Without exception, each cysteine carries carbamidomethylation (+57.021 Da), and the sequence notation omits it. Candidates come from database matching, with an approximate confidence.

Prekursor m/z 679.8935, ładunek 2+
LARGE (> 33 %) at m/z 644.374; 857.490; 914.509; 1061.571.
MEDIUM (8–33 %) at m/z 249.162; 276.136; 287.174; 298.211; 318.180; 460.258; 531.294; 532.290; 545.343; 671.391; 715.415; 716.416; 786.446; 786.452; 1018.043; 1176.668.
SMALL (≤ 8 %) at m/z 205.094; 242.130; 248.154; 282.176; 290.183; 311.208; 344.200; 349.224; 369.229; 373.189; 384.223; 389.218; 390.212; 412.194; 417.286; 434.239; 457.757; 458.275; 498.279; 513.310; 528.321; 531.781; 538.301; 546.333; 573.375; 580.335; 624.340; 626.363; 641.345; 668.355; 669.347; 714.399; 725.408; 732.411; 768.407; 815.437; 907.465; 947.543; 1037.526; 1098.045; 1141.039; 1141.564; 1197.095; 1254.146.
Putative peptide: LALFGAAAPLWTK
P(correct): 99%
Formula: C67H103N15O15
Calculated mass: 1357.7758 Da
Bonds covered: 7 of 12
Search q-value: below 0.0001
From protein: Alpha/beta hydrolase fold protein (Fjoh_3736, A5FDH2)
Position in protein: 152-164
Assignments: 276.136 -> internal-FGA, 298.211 -> b3, 318.180 -> internal-LFG, 389.218 -> internal-ALFG, 434.239 -> y3, 457.757 -> y9^2, 531.294 -> y10^2, 626.363 -> b7-18, 644.374 -> b7, 671.391 -> precursor-17^2, 715.415 -> b8, 786.452 -> y7, 857.490 -> y8, 914.509 -> y9, 1061.571 -> y10

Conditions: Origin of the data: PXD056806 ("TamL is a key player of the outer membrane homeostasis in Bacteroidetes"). Derived from Flavobacterium johnsoniae. Sample details: medium: CYE medium. The protease used was trypsin. The instrument in this experiment was timsTOF Pro.